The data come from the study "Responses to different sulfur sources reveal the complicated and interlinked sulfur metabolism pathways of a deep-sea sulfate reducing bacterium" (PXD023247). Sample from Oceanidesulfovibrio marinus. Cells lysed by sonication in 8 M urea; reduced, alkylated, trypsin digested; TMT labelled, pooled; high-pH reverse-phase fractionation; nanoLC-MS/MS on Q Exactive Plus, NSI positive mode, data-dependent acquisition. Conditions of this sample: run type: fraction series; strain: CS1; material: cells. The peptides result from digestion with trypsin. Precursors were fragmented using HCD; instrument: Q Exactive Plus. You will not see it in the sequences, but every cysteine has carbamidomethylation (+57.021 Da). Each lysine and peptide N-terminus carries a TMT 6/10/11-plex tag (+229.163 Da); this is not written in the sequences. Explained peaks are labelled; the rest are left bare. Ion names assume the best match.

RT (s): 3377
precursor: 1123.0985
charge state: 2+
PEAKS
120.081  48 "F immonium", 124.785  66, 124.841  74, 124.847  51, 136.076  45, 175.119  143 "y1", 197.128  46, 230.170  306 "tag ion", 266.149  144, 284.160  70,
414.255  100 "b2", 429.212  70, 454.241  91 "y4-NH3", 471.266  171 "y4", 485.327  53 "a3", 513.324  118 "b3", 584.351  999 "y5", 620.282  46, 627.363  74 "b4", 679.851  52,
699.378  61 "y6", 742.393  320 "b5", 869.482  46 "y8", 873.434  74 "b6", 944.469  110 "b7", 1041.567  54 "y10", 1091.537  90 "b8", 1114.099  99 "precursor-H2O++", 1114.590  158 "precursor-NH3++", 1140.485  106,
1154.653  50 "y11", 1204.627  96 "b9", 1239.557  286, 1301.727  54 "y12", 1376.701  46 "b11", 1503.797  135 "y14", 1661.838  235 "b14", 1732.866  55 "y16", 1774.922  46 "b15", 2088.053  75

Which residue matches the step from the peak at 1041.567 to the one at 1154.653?
Peak-to-peak difference 113.086; matches leucine or isoleucine (L/I), residue mass 113.084.

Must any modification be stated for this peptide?
No reportable modification.

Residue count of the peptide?
19 residues in total.

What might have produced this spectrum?
PSVNDMAFLTAAVDLPQAR
Estimated probability: 0.99
Could also be: none close

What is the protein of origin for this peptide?
Mucoidy inhibitor MuiA family protein (E8L03_19320, A0ABX6NLD2), residues 354 to 372; the same sequence is also encoded elsewhere (other genes: 1).